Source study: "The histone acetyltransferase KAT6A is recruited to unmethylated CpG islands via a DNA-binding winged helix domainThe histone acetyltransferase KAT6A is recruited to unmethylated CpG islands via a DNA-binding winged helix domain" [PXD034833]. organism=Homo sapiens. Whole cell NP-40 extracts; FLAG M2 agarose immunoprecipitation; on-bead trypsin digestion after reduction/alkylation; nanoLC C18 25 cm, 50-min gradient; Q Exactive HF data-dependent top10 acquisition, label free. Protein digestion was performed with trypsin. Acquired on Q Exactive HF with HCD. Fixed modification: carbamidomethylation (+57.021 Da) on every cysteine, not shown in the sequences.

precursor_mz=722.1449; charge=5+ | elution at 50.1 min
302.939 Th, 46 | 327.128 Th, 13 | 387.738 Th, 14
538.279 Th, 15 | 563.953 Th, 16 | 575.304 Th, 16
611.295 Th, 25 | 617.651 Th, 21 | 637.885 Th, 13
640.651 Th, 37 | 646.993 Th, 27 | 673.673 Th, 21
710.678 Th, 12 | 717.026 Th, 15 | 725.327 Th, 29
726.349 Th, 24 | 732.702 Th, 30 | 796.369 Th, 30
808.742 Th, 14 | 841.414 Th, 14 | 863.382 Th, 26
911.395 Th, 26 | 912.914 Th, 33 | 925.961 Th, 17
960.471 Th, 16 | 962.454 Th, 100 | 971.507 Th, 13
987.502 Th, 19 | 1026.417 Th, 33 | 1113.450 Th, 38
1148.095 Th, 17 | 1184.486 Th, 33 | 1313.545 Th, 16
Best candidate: VRLHSHDIKYGSGSGQQSVTGVEASDDANSYWR
Assignment confidence: 90%
Next best: none found
Explained intensity: 35%
Bond coverage: 9 of 32
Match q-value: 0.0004
From protein: Stromal cell-derived factor 2-like protein 1 (SDF2L1, Q9HCN8)
Position in protein: 51-83
Organism: Homo sapiens
Order not fixed by the main ion series: V1-Q17, S18-V22, S30-R33
Peaks accounted for:
302.939 Th, 46 (?) | 327.128 Th, 13 (?) | 387.738 Th, 14 (?)
538.279 Th, 15 (?) | 563.953 Th, 16 (?) | 575.304 Th, 16 (?)
611.295 Th, 25 (y4) | 617.651 Th, 21 (b17^3) | 637.885 Th, 13 (?)
640.651 Th, 37 (?) | 646.993 Th, 27 (?) | 673.673 Th, 21 (?)
710.678 Th, 12 (?) | 717.026 Th, 15 (?) | 725.327 Th, 29 (y5)
726.349 Th, 24 (?) | 732.702 Th, 30 (?) | 796.369 Th, 30 (y6)
808.742 Th, 14 (?) | 841.414 Th, 14 (?) | 863.382 Th, 26 (?)
911.395 Th, 26 (y7) | 912.914 Th, 33 (?) | 925.961 Th, 17 (b17^2)
960.471 Th, 16 (b18-H2O^2) | 962.454 Th, 100 (?) | 971.507 Th, 13 (?)
987.502 Th, 19 (?) | 1026.417 Th, 33 (y8) | 1113.450 Th, 38 (y9)
1148.095 Th, 17 (?) | 1184.486 Th, 33 (y10) | 1313.545 Th, 16 (y11)